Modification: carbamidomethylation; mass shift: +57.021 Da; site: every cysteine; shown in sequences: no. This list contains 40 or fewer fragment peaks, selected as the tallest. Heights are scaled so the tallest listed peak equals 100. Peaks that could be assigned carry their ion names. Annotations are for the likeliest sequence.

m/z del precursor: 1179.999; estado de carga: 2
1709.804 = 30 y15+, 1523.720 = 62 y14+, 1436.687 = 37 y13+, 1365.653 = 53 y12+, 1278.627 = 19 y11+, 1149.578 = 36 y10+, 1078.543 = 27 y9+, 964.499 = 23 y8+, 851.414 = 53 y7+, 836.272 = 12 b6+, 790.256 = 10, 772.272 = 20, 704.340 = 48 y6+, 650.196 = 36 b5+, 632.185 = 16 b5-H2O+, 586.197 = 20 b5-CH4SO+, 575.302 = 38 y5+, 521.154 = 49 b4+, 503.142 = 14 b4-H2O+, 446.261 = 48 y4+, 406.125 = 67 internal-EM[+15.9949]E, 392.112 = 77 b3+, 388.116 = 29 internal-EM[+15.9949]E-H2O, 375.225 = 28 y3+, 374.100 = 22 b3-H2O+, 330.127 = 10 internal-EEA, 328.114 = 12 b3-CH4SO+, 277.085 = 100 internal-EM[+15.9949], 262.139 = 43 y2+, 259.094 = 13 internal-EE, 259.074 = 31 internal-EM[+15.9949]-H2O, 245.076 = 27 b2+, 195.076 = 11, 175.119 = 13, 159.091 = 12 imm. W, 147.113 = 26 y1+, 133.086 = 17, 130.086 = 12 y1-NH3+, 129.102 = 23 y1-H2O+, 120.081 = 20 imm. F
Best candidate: DEM[+15.9949]EEWSASEANLFEEALDK
Estimated probability: 0.99
Modified residues: oxidation on M3; Formula: C100H147N23O41S; Matched intensity: 94%; Bonds covered: 18 of 19; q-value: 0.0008; Neutral mass: 2357.983 Da; Order taken from the database: D1-E2

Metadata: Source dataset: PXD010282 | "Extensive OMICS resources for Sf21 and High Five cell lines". The study's record names Spodoptera frugiperda and Trichoplusia ni. Recorded for this sample: strain: Sf21; material: cells; extract: tryptic peptides, high pH reversed-phase prefractionated; method: MaxQuant Andromeda peak list, HCD FTMS. The peptides come from proteins digested with trypsin. These are deconvoluted peaks, so an ion of higher charge, the precursor included, can appear at its 1+ m/z.